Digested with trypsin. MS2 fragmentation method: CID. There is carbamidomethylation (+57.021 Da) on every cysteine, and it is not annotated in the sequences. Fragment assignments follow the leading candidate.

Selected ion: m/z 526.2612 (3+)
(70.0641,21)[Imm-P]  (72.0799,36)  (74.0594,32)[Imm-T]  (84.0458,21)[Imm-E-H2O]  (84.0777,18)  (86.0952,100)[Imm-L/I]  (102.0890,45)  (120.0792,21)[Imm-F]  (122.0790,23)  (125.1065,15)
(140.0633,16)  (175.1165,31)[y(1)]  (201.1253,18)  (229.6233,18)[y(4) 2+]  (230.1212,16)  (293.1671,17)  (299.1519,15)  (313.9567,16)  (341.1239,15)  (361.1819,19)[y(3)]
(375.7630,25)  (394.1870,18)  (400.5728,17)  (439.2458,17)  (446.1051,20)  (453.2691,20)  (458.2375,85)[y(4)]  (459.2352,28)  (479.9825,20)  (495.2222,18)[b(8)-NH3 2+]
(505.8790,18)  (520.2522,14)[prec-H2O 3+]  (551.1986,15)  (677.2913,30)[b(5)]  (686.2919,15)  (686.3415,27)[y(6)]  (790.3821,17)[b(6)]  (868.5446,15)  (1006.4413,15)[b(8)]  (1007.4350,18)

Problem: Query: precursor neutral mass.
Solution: Applying (m/z − 1.00728) × 3 yields 1575.762 Da.

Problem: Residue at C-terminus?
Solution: Residue: arginine (R).

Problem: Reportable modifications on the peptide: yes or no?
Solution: Modifications to report: none.

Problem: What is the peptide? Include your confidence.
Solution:
  FRDEELTDLPADR (confidence 0.99)

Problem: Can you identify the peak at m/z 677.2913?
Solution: m/z 677.2913: b(5), the first 5 residues (FRDEE), charge 1+.